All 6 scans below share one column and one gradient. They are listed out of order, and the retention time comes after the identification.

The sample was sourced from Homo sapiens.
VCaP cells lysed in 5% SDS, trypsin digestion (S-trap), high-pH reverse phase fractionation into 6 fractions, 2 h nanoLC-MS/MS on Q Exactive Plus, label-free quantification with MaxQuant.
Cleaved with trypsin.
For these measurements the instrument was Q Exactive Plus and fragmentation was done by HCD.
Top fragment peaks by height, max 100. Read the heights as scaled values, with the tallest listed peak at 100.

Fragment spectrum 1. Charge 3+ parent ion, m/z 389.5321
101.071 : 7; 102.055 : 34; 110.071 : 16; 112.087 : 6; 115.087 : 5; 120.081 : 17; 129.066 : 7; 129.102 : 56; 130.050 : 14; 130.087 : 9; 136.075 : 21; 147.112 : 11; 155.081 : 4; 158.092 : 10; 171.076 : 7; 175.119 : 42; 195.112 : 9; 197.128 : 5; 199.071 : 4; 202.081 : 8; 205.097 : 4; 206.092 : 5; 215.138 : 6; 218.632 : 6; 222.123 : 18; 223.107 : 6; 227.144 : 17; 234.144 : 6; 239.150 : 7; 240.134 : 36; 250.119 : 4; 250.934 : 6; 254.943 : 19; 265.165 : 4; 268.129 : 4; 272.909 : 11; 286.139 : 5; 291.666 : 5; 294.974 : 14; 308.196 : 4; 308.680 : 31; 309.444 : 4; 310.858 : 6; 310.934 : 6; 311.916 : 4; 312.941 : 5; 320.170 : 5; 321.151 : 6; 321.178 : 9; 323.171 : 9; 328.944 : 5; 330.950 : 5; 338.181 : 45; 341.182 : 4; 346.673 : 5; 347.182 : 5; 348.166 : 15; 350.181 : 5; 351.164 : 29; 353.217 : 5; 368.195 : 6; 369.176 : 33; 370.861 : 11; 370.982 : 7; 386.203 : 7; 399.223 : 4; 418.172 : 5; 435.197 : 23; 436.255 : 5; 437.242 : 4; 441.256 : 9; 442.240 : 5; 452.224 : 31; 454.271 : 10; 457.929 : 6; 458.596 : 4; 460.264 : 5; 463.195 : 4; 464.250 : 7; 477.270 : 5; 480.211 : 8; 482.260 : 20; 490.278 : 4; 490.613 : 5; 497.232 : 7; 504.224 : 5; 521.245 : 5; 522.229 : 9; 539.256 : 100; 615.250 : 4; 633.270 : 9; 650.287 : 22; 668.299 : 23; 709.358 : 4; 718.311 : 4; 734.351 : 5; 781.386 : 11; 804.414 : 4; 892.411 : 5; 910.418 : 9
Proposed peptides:
1) QKELESNYR 99%
Assignments: 175.119 y1, 338.181 y2, 452.224 y3, 539.256 y4, 668.299 y5, 781.386 y6, 910.418 y7, 386.203 b3, 158.092 y1-NH3, 320.170 y2-H2O, 321.151 y2-NH3, 435.197 y3-NH3, 521.245 y4-H2O, 522.229 y4-NH3, 650.287 y5-H2O, 892.411 y7-H2O, 239.150 b2-H2O, 240.134 b2-NH3, 120.081 b2-H2O++, 368.195 b3-H2O, 369.176 b3-NH3, 482.260 b4-NH3, 101.071 a1, 202.081 SN internal, 102.055 imm. E, 112.087 imm. R-NH3, 136.075 imm. Y
tR = 22.3 min

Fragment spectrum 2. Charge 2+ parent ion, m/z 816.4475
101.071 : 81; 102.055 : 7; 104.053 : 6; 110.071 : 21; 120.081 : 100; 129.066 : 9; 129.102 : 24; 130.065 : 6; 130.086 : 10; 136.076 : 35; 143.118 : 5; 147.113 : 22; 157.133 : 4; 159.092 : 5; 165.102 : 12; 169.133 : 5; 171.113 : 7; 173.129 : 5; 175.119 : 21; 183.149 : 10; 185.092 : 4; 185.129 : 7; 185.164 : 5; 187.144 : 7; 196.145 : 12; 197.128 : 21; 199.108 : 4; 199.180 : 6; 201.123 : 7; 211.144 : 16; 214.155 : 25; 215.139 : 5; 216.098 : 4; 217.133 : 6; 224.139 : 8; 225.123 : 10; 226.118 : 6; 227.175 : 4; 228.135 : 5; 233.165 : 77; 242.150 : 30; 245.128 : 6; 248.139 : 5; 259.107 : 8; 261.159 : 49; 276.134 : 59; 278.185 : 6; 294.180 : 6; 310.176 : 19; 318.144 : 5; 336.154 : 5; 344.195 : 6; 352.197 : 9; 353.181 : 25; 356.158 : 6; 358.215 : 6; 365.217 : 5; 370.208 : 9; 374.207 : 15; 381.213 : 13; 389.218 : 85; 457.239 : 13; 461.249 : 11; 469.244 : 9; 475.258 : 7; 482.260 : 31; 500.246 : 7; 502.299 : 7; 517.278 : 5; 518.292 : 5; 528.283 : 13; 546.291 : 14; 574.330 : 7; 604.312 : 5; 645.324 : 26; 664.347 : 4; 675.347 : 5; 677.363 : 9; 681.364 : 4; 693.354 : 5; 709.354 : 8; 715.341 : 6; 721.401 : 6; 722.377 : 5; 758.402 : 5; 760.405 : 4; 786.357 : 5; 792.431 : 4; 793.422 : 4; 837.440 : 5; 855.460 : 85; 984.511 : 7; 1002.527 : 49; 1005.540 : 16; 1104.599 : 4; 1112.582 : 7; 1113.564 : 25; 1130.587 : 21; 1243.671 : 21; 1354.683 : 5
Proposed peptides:
1) IFQIQFPLYTAYK 99%
Assignments: 147.113 y1, 310.176 y2, 381.213 y3, 482.260 y4, 645.324 y5, 758.402 y6, 855.460 y7, 1002.527 y8, 1130.587 y9, 1243.671 y10, 261.159 b2, 389.218 b3, 502.299 b4, 129.102 y1-H2O, 130.086 y1-NH3, 984.511 y8-H2O, 1112.582 y9-H2O, 1113.564 y9-NH3, 677.363 y11-H2O++, 760.405 b6-NH3, 233.165 a2, 183.149 PL-CO internal, 211.144 PL internal, 214.155 QI-CO internal, 217.133 FP-CO internal, 242.150 QI internal, 245.128 FP internal, 248.139 FQ-CO internal, 276.134 FQ internal, 318.144 YTA-H2O internal, 336.154 YTA internal, 358.215 FPL internal, 370.208 QIQ internal, 374.207 PLY internal, 517.278 FQIQ internal, 546.291 PLYTA internal, 709.354 PLYTAY internal, 101.071 imm. Q, 120.081 imm. F, 136.076 imm. Y
tR = 89.5 min

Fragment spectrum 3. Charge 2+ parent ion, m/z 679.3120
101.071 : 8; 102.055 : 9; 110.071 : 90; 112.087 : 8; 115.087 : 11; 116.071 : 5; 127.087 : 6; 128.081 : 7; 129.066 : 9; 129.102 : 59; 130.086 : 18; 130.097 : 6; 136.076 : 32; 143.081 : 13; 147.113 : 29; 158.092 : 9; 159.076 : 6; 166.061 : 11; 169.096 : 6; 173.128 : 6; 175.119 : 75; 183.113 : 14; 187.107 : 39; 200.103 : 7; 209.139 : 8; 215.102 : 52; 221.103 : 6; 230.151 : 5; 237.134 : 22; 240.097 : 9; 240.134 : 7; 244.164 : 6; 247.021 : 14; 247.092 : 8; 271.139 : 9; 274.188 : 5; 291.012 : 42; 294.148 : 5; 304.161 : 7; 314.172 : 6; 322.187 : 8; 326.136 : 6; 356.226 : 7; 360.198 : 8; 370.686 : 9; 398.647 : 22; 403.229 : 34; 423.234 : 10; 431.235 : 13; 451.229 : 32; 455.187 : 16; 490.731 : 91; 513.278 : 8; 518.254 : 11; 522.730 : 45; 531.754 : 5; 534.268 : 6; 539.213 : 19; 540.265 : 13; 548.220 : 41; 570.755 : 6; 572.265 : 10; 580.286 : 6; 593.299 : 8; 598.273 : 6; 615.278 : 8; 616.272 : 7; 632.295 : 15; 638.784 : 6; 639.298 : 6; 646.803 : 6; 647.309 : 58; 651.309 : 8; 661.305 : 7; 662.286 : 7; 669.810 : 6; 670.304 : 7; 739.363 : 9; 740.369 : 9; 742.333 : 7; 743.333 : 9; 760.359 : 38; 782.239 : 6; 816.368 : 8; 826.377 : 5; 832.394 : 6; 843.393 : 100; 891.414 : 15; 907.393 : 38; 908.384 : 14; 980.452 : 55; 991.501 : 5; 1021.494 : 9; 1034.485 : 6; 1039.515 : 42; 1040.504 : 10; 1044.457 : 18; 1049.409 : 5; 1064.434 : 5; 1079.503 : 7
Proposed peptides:
1) DVVHM(ox)QNDVER 99%
Assignments: 175.119 y1, 304.161 y2, 403.229 y3, 518.254 y4, 632.295 y5, 760.359 y6, 907.393 y7, 1044.457 y8, 522.730 y8++, 572.265 y9++, 215.102 b2, 314.172 b3, 451.229 b4, 598.273 b5, 158.092 y1-NH3, 615.278 y5-NH3, 743.333 y6-NH3, 843.393 y7-CH4SO, 980.452 y8-CH4SO, 490.731 y8-CH4SO++, 540.265 y9-CH4SO++, 534.268 b5-CH4SO, 187.107 a2, 423.234 a4, 647.309 p-CH4SO++, 670.304 p-H2O++, 101.071 imm. Q, 102.055 imm. E, 110.071 imm. H, 112.087 imm. R-NH3
tR = 24.1 min

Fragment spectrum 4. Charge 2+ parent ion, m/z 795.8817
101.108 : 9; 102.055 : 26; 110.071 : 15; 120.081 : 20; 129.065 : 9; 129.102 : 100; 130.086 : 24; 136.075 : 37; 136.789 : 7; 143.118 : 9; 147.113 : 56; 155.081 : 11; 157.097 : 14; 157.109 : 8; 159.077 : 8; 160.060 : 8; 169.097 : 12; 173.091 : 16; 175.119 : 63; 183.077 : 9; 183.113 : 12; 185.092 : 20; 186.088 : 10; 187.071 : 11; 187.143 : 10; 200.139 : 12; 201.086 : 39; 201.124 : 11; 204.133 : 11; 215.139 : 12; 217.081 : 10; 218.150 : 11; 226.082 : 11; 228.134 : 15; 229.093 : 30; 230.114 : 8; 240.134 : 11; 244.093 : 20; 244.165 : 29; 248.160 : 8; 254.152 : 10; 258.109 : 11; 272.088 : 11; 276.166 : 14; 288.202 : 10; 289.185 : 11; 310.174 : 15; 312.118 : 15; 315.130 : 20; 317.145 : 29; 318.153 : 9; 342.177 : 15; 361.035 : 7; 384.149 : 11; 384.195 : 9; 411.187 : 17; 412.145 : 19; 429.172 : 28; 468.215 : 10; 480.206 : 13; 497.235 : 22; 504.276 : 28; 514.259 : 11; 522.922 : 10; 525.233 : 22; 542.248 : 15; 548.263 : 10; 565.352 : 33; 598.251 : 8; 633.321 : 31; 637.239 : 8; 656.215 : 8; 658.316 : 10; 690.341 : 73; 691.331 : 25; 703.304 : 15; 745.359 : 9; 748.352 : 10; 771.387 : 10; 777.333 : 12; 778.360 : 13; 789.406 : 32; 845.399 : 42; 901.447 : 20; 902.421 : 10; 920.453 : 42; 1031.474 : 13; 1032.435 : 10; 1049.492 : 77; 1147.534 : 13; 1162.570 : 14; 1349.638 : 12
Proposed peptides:
1) AENNIEMVGESQAAK 90%
Assignments: 147.113 y1, 218.150 y2, 289.185 y3, 504.276 y5, 633.321 y6, 690.341 y7, 789.406 y8, 920.453 y9, 1049.492 y10, 1162.570 y11, 201.086 b2, 315.130 b3, 429.172 b4, 542.248 b5, 129.102 y1-H2O, 130.086 y1-NH3, 200.139 y2-H2O, 201.124 y2-NH3, 771.387 y8-H2O, 1031.474 y10-H2O, 183.077 b2-H2O, 412.145 b4-NH3, 525.233 b5-NH3, 173.091 a2, 514.259 a5, 342.177 NNI internal, 101.108 imm. K, 102.055 imm. E
tR = 41.6 min

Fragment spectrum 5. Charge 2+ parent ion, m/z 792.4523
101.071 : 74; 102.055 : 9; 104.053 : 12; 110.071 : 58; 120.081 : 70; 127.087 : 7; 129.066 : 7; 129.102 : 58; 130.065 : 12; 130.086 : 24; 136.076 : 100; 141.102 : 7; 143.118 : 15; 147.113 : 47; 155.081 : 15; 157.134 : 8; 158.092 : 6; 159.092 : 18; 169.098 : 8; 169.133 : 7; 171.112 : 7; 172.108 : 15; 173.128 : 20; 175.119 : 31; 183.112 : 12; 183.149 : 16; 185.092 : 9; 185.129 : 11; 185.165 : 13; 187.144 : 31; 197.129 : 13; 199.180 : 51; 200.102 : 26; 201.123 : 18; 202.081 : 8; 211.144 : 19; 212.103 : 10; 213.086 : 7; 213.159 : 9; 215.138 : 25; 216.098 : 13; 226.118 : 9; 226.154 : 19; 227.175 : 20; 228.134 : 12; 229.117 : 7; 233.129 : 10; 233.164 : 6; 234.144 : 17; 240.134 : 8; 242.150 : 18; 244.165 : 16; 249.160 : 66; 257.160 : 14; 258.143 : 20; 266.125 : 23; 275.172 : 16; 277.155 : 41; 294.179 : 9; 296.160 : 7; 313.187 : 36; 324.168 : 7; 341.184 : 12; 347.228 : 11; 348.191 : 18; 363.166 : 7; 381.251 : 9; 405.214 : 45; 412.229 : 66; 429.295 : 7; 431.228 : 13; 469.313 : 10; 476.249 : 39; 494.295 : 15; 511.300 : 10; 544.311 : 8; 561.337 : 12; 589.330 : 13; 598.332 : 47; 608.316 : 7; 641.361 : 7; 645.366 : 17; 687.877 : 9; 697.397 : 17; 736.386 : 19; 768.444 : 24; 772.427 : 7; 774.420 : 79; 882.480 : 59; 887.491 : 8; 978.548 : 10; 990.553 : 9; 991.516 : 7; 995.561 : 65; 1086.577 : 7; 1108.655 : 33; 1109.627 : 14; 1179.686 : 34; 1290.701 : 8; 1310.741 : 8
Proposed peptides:
1) YLQALLNAVSVHQK 99%
Assignments: 147.113 y1, 275.172 y2, 412.229 y3, 511.300 y4, 598.332 y5, 697.397 y6, 768.444 y7, 882.480 y8, 995.561 y9, 1108.655 y10, 1179.686 y11, 277.155 b2, 405.214 b3, 476.249 b4, 589.330 b5, 887.491 b8, 129.102 y1-H2O, 130.086 y1-NH3, 257.160 y2-H2O, 258.143 y2-NH3, 978.548 y9-NH3, 1290.701 y12-NH3, 645.366 y12-H2O++, 249.160 a2, 561.337 a5, 143.118 AV-CO internal, 157.134 AL-CO internal, 171.112 AV internal, 172.108 QA-CO internal, 185.129 AL internal, 199.180 LL-CO internal, 200.102 QA internal, 227.175 LL internal, 228.134 LN internal, 242.150 LQ internal, 266.125 HQ internal, 313.187 LQA internal, 324.168 SVH internal, 101.071 imm. Q, 110.071 imm. H, 136.076 imm. Y
tR = 69.3 min

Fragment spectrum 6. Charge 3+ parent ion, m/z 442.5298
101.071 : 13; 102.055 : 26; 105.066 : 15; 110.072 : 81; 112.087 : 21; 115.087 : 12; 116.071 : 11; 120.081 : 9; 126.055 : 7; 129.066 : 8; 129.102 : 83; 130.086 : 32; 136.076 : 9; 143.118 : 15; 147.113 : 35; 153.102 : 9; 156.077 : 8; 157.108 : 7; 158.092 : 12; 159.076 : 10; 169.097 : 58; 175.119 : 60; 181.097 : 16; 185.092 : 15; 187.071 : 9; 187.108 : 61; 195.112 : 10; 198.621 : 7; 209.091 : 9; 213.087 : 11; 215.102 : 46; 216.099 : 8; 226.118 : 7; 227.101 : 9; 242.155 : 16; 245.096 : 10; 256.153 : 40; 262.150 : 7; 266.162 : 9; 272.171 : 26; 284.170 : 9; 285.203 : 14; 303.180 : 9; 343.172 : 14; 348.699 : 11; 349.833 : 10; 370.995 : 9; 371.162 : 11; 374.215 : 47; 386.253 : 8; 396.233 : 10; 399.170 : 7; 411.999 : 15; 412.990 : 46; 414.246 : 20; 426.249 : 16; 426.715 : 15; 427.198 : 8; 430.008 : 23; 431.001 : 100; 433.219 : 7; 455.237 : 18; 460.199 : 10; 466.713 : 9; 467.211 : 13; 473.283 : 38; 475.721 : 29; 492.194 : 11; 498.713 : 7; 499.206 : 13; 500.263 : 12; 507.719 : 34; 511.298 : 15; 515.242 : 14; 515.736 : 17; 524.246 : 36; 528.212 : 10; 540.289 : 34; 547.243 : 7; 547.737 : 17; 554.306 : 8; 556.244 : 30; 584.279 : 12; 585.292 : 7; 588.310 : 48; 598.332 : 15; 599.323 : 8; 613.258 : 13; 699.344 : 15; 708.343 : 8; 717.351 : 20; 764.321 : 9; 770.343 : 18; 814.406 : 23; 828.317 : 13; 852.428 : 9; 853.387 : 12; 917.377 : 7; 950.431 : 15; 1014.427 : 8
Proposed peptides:
1) VDPPM(ox)GEEGNHK 99%
Assignments: 147.113 y1, 284.170 y2, 455.237 y4, 584.279 y5, 770.343 y7, 917.377 y8, 1014.427 y9, 507.719 y9++, 215.102 b2, 556.244 b5, 129.102 y1-H2O, 130.086 y1-NH3, 266.162 y2-H2O, 950.431 y9-CH4SO, 475.721 y9-CH4SO++, 498.713 y9-H2O++, 499.206 y9-NH3++, 547.243 y10-H2O++, 547.737 y10-NH3++, 187.108 a2, 399.170 PPM(ox)G internal, 528.212 PPM(ox)GE internal, 102.055 imm. E, 110.072 imm. H
Probable second peptide in the scan: RKEPPEDVAQR, charge 3, m/z 442.24; its peaks: 175.119 y1, 285.203 b2, 303.180 y2, 374.215 y3, 414.246 b3, 473.283 y4, 511.298 b4, 588.310 y5, 717.351 y6, 814.406 y7
tR = 18.9 min